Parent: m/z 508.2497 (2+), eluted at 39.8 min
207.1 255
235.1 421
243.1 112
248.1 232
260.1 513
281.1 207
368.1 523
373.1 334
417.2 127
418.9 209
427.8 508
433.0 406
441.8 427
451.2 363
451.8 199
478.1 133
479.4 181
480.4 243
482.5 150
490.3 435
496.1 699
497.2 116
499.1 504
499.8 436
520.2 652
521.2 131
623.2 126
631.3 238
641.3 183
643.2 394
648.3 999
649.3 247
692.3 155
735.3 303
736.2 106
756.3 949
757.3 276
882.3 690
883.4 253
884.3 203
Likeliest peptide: MKIFQSFD (firm)
Molecular formula: C47H70N10O13S
Theoretical neutral mass: 1014.4845 Da
Precursor mass error: +0.4 ppm
Share of listed intensity explained: 66%
Bond coverage: 7 of 7
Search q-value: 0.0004
Measured neutral mass: 1014.485 Da
Termini: one end was not made by the enzyme
Fragment matches: 243.1 b2-NH3+, 260.1 b2+, 281.1 y2+, 368.1 y3+, 373.1 b3+, 441.8 b7++, 478.1 y4-H2O+, 496.1 y4+, 497.2 y4+ M+1, 499.1 precursor-H2O++, 520.2 b4+, 521.2 b4+ M+1, 631.3 b5-NH3+, 643.2 y5+, 648.3 b5+, 649.3 b5+ M+1, 735.3 b6+, 736.2 b6+ M+1, 756.3 y6+, 757.3 y6+ M+1, 882.3 b7+, 883.4 b7+ M+1, 884.3 y7+

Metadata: Mass spectrometer Orbitrap Fusion ETD, fragmentation CID. Fragment tolerance: 0.5 m/z. Material: synthetic peptides.